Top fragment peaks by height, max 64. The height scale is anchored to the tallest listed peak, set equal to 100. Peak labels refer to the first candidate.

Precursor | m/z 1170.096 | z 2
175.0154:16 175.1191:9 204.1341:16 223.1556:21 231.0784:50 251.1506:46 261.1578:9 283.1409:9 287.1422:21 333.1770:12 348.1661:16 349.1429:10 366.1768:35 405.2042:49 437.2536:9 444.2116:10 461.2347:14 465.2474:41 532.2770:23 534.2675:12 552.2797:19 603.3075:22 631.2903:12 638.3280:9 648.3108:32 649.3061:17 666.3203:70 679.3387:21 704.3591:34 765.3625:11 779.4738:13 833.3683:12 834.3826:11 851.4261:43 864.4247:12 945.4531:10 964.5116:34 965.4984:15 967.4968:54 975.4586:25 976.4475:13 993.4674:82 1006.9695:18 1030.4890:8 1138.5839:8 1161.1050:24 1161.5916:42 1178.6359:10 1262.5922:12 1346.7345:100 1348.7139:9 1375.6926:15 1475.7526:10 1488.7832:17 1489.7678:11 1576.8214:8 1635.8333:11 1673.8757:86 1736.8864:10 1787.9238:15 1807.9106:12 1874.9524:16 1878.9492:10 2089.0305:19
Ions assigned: y2 at 204.13 | y3 at 333.18 | y4 at 461.23 | y5 at 532.28 | y6 at 603.31 | y7 at 704.36 | y8 at 851.43 | y9 at 964.51 | y11 at 1178.64 | y13 at 1346.73 | y14 at 1475.75 | y15 at 1576.82 | y16 at 1673.88 | y17 at 1787.92 | y18 at 1874.95 | y20 at 2089.03 | b2 at 251.15 | b3 at 366.18 | b4 at 465.25 | b5 at 552.28 | b6 at 666.32 | b8 at 864.42 | b9 at 993.47 | b12 at 1262.59 | b13 at 1375.69 | b14 at 1488.78 | b15 at 1635.83 | b16 at 1736.89 | b17 at 1807.91 | b18 at 1878.95 | y4-17 at 444.21 | y8-17 at 834.38 | b3-18 at 348.17 | b5-18 at 534.27 | b6-18 at 648.31 | b6-17 at 649.31 | b9-18 at 975.46 | b9-17 at 976.45 | b13-18^2 at 679.34 | a2 at 223.16 | a4 at 437.25 | a6 at 638.33 | p-18^2 at 1161.11 | p-17^2 at 1161.59 | int. IF at 261.16
Assignment: HLN[Deamidated]VSNPTEPATIIFTAAQEGK
Reliability: secure, 99%
Competing matches: none close
Formula: C103H163N27O35; Share of listed intensity explained: 76%; Cleavages seen: 18 of 21; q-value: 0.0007; Protein: Torsin-1A-interacting protein 1 (LOC100755074, G3H7J2); Observed mass: 2338.177 Da

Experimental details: Sample from Cricetulus griseus. Experimental condition: strain: CHO cells; material: cells; extract: cell surface capture N-glycopeptides (biotin hydrazide, streptavidin, PNGaseF release). Proteolytic enzyme: trypsin. The peptides were measured on Q Exactive HF-X.